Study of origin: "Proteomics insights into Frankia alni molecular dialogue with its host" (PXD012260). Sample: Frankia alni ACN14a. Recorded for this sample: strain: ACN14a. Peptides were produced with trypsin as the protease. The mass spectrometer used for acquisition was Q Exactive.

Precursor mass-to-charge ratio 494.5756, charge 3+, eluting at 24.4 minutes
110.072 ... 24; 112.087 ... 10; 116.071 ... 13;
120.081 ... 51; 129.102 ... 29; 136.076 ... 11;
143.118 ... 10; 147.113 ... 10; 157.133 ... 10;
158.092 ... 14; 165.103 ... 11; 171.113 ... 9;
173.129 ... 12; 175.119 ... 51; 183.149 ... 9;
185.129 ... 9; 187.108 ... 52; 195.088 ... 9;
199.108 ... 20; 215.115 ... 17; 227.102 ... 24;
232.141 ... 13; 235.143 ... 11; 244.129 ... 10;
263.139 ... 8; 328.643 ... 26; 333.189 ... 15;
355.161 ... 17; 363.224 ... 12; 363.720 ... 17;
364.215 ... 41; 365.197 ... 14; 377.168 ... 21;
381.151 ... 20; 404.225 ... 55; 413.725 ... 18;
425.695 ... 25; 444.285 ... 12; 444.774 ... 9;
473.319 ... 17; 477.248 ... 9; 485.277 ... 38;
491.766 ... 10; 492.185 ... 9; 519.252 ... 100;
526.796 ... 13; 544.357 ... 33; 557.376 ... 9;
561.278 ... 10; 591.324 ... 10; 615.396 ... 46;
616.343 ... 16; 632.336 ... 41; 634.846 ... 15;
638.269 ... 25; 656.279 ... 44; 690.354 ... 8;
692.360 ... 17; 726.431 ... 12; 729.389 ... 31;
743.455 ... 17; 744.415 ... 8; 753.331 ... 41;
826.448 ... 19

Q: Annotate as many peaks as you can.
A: y1 175.119; y2 232.141; y3 333.189; y4 404.225; y5 519.252; y6 632.336; y7 729.389; y7²⁺ 365.197; y8 826.448; y8²⁺ 413.725; b6 656.279; b6²⁺ 328.643; b7 753.331; b7²⁺ 377.168; b8²⁺ 425.695; y1-NH3 158.092; y2-NH3 215.115; b6-H2O 638.269; int. GH 195.088; int. GHAD 381.151; immonium H 110.072; immonium R-NH3 112.087; immonium F 120.081

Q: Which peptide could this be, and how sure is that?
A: FQGHADPPLDATGR (almost certain)

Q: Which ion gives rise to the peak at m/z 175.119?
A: m/z 175.119 = y1; the last residue (R), charge 1+.